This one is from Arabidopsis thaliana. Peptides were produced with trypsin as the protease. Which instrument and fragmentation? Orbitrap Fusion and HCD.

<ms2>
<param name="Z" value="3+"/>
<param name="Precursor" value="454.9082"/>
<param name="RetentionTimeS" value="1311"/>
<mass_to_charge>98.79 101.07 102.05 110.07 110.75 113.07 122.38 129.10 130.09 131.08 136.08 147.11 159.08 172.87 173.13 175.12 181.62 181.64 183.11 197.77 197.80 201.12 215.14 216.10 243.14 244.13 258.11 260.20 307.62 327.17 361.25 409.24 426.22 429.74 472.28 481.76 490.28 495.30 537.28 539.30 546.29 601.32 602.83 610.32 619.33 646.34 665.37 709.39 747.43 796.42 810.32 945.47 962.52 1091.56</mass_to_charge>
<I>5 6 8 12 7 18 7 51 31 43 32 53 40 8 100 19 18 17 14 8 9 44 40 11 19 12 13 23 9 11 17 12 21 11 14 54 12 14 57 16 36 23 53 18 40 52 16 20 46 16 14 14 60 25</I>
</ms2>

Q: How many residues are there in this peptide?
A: Length: 12 residues.

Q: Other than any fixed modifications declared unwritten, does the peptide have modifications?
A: No reportable modification.

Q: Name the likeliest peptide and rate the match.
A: ASLESQKEETIK (firm, 99%)

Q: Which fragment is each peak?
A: {"173.13": "internal SL-CO", "962.52": "y8", "537.28": "y9-H2O++", "481.76": "y8++", "147.11": "y1", "602.83": "y10++", "646.34": "y11++", "129.10": "y1-H2O", "747.43": "y6", "201.12": "internal SL", "131.08": "a2", "215.14": "internal TI", "159.08": "b2", "619.33": "y5", "546.29": "y9++", "130.09": "y1-NH3", "1091.56": "y9", "601.32": "y5-H2O", "260.20": "y2", "243.14": "internal LE", "361.25": "y3", "183.11": "internal SL-H2O", "472.28": "y4-H2O", "490.28": "y4", "216.10": "internal SQ", "429.74": "y7-NH3++", "102.05": "Imm-E", "101.07": "Imm-Q"}